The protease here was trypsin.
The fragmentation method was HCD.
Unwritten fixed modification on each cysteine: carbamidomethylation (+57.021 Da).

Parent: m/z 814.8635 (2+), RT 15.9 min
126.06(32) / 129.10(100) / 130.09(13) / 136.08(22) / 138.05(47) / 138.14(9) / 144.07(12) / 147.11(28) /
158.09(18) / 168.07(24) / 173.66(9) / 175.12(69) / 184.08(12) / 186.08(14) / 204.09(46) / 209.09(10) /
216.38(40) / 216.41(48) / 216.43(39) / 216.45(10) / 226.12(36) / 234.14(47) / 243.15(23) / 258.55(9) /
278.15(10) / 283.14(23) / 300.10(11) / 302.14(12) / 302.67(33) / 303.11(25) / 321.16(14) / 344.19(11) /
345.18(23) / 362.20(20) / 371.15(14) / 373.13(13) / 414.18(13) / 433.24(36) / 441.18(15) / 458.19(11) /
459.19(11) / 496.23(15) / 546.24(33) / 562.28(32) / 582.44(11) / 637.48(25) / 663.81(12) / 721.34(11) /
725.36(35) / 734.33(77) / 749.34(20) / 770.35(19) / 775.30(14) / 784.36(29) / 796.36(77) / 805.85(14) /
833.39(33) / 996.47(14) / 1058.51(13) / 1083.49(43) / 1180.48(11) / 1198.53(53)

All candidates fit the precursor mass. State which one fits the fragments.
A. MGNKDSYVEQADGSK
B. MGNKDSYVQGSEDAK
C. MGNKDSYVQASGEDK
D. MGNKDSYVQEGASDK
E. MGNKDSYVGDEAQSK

It is E, MGNKDSYVGDEAQSK.

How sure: 0.99
Fragment annotation: 129.10 [y1-H2O], 734.33 [y7], 1198.53 [y11], 234.14 [y2], 1083.49 [y10], 433.24 [y4], 546.24 [b5], 833.39 [y8], 562.28 [y5], 147.11 [y1], 303.11 [b3], 345.18 [y3-NH3], 136.08 [immonium Y], 749.34 [y14(2+)], 362.20 [y3], 805.85 [precursor-H2O(2+)], 996.47 [y9], 373.13 [GDEA internal], 130.09 [y1-NH3], 414.18 [b4-NH3], 663.81 [y12(2+)], 344.19 [y3-H2O]